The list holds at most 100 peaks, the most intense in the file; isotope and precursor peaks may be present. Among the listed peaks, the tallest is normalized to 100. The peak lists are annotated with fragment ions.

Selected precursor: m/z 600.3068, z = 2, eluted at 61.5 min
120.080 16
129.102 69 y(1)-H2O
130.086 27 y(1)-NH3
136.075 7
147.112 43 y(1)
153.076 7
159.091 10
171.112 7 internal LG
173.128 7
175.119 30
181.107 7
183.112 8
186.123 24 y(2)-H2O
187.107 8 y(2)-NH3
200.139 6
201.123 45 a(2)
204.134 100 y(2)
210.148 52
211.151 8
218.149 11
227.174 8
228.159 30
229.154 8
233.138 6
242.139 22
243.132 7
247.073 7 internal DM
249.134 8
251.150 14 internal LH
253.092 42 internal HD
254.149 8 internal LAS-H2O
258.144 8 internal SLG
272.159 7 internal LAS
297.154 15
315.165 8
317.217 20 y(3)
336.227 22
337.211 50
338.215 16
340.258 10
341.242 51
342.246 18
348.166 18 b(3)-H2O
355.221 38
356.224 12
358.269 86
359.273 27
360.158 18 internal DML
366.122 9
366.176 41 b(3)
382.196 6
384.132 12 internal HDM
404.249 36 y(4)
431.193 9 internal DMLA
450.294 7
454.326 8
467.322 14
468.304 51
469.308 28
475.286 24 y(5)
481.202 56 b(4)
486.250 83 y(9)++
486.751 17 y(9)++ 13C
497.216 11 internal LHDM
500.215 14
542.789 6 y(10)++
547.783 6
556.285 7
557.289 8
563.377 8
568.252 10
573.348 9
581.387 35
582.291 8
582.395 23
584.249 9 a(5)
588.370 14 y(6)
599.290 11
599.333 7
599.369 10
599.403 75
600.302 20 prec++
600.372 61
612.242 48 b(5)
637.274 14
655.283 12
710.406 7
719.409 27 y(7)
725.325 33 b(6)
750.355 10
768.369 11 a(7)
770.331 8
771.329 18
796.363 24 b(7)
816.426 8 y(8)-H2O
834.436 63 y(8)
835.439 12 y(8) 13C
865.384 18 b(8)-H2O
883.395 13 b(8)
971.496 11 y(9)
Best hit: DLHDMLASLGK, probability 99%
Modified residues: none | Monoisotopic mass: 1198.6016 Da | Error: -2.1 ppm | Matched intensity: 49% | Bond coverage: 10 of 10 | Precursor neutral mass: 1198.599 Da

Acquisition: The sample was sourced from Homo sapiens. Experimental condition: clinical group: histologically normal; time: adult; material: CD4+ T cells; extract: basic reversed-phase peptide fractionation; method: basic reversed-phase fractionation, LTQ Orbitrap Elite; fraction: 24. Fragmentation type: HCD.